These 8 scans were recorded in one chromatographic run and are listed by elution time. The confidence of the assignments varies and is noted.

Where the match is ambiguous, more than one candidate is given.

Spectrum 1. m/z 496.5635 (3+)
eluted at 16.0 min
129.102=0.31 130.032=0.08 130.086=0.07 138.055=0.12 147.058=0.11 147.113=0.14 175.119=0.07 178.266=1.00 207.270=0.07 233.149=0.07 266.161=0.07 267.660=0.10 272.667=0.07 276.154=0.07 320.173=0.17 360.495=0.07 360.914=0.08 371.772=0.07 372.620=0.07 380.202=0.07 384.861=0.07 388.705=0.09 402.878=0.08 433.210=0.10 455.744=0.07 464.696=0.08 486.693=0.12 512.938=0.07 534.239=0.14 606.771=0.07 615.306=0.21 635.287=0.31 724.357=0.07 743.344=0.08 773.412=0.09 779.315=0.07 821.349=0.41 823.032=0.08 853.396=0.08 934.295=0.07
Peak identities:
147.113	y1 +K
276.154	y2 +E
534.239	y4 +EE
635.287	y5 +T
821.349	y7 +GE
266.161	b2 +KH
380.202	b3 +N
724.357	b6 +LC[Propionamide]G
853.396	b7 +E
606.771	b10++ +TEE
129.102	y1-H2O
130.086	y1-NH3
Putative IDs:
* KHNLC[Propionamide]GETEEEK (70%)

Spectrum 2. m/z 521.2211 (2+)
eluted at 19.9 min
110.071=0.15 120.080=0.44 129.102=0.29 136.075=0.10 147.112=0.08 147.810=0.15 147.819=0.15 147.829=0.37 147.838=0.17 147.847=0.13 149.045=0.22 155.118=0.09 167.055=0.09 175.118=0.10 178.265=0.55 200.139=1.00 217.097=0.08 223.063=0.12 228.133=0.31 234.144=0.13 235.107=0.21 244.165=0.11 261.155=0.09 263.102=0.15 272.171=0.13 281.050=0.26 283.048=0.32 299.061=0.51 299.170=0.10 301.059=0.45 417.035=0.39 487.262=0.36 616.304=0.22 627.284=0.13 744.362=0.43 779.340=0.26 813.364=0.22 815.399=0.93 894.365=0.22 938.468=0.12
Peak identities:
147.112	y1 +K
234.144	y2 +S
779.340	y7
894.365	y8 +D
263.102	b2 +FD
129.102	y1-H2O
235.107	a2
120.080	immonium F
Putative IDs:
* FDEETAN[Deamidated]SK (65%)

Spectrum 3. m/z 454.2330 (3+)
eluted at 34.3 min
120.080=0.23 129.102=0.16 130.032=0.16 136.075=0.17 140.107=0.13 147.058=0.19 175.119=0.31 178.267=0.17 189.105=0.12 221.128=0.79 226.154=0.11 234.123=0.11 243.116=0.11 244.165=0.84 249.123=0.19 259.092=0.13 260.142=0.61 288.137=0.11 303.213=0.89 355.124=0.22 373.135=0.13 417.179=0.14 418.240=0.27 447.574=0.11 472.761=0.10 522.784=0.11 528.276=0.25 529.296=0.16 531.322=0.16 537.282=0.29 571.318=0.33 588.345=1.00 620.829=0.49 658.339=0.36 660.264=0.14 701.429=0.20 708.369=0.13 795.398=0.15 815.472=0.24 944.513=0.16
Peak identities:
175.119	y1 +R
303.213	y2 +K
418.240	y3 +D
531.322	y4 +I
588.345	y5 +G
701.429	y6 +L
815.472	y7 +N
944.513	y8 +E
472.761	y8++
537.282	y9++ +E
288.137	b2 +C[Propionamide]L
417.179	b3 +E
660.264	b5 +EN
571.318	y5-NH3
528.276	y9-H2O++
147.058	a1
260.142	a2
259.092	internal-EE
355.124	internal-EEN-H2O
373.135	internal-EEN
Putative IDs:
* C[Propionamide]LEENLGIDKR (75%)

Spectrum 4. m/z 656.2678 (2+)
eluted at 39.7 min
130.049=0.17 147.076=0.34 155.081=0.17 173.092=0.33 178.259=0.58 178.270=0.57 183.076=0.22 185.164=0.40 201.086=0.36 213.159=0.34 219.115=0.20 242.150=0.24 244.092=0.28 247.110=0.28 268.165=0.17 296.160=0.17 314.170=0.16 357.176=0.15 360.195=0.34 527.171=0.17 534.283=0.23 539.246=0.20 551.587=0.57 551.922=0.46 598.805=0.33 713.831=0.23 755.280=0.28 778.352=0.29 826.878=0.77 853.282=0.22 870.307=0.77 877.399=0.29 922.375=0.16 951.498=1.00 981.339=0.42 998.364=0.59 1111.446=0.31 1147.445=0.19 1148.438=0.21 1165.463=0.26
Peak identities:
147.076	y1 +Q
527.171	y4 +DE[Cation:Na]N
755.280	y6 +VE
870.307	y7 +D
998.364	y8 +Q
1111.446	y9 +L
201.086	b2 +EA
314.170	b3 +L
1165.463	b10
130.049	y1-NH3
244.092	y2-NH3
853.282	y7-NH3
981.339	y8-NH3
183.076	b2-H2O
296.160	b3-H2O
539.246	b5-H2O
1147.445	b10-H2O
1148.438	b10-NH3
173.092	a2
242.150	internal-LQ
357.176	internal-LQD
Putative IDs:
* EALQDVEDENQ and a sodium ion in place of a proton (+21.982 Da), position not fixed by the fragments (90%)

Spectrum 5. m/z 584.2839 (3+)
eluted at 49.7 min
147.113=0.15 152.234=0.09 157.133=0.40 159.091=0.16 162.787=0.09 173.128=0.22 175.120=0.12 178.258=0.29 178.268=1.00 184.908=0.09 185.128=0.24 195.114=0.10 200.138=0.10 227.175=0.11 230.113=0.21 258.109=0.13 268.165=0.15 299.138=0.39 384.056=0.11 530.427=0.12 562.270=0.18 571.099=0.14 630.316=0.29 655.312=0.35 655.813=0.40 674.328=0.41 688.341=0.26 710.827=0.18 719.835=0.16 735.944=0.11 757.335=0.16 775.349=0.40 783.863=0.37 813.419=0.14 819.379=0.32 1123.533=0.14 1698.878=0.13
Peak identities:
175.120	y1 +R
674.328	y5
1123.533	y8 +C[Carbamidomethyl]FK[Methyl]
562.270	y8++
655.312	y9++ +W
719.835	y10++ +E
783.863	y11++ +Q
819.379	y12++ +A
185.128	b2 +LA
710.827	y10-H2O++
775.349	y11-NH3++
157.133	a2
230.113	internal-QE-CO
258.109	internal-QE
159.091	immonium W
655.813	y9++ isotope
Putative IDs:
* LAQEWC[Carbamidomethyl]FK[Methyl]PC[Carbamidomethyl]EIR (60%)
* LAQEWC[Carbamidomethyl]FKPC[Carbamidomethyl]E[Methyl]IR (25%)
Localization is not certain.

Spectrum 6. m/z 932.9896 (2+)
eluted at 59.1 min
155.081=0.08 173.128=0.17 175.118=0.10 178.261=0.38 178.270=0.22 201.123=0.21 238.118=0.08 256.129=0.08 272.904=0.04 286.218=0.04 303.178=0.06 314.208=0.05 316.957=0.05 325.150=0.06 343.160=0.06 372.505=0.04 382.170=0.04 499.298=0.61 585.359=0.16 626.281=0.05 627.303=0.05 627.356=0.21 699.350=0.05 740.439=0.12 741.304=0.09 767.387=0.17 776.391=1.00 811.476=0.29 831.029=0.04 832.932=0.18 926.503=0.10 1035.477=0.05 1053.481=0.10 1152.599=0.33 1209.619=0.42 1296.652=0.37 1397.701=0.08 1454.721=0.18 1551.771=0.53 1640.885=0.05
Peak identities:
175.118	y1 +R
303.178	y2 +Q
499.298	y4 +PV
627.356	y5 +Q
740.439	y6 +L
811.476	y7 +A
926.503	y8 +D
1152.599	y10 +PE
1209.619	y11 +G
1296.652	y12 +S
1397.701	y13 +T
699.350	y13++
1454.721	y14 +G
1551.771	y15 +P
776.391	y15++
832.932	y16++ +L
201.123	b2 +SL
314.208	b3 +L
767.387	y15-H2O++
173.128	a2
155.081	internal-PG
238.118	internal-PGT-H2O
256.129	internal-PGT
343.160	internal-PGTS
Putative IDs:
* SLLPGTSGPEDALQPVQR (99%)

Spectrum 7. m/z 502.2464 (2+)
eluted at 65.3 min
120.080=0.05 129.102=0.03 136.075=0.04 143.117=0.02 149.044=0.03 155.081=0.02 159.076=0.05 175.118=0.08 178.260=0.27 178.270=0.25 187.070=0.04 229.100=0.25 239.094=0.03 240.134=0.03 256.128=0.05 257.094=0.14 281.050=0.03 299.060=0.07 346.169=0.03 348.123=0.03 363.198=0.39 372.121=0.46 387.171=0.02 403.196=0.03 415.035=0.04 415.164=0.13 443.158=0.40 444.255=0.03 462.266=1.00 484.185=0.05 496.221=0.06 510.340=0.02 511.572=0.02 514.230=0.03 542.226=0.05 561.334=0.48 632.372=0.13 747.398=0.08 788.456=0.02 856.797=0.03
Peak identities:
175.118	y1 +R
363.198	y3 +ST
462.266	y4 +V
561.334	y5 +V
632.372	y6 +A
747.398	y7 +D
257.094	b2 +C[Pyro-carbamidomethyl]L
372.121	b3 +D
443.158	b4 +A
542.226	b5 +V
346.169	y3-NH3
444.255	y4-H2O
229.100	a2
415.164	a4
514.230	a5
159.076	internal-DA-CO
187.070	internal-DA
Putative IDs:
* C[Pyro-carbamidomethyl]LDAVVSTR (75%)

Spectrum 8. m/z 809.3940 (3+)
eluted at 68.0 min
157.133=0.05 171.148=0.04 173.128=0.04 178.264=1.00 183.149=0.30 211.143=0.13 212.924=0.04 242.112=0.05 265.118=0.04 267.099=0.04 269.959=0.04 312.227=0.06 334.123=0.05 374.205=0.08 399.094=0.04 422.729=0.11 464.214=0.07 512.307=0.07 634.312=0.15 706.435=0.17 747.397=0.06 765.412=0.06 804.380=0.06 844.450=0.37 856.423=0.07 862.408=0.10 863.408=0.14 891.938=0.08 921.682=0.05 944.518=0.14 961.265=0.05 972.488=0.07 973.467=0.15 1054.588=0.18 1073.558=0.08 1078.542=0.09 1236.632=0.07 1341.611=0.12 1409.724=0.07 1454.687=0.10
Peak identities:
634.312	y6
747.397	y7 +L
374.205	y7++
844.450	y8 +P
422.729	y8++
1054.588	y10 +PL
1409.724	y13 +PEE
Putative IDs:
* GAEYAPLEEGPEEPLPLGN[Deamidated]TSVR (55%)

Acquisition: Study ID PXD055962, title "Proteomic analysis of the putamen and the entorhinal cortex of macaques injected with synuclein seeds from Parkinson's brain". Digestion protease: trypsin. Instrument = Orbitrap Fusion Lumos; fragmentation = HCD.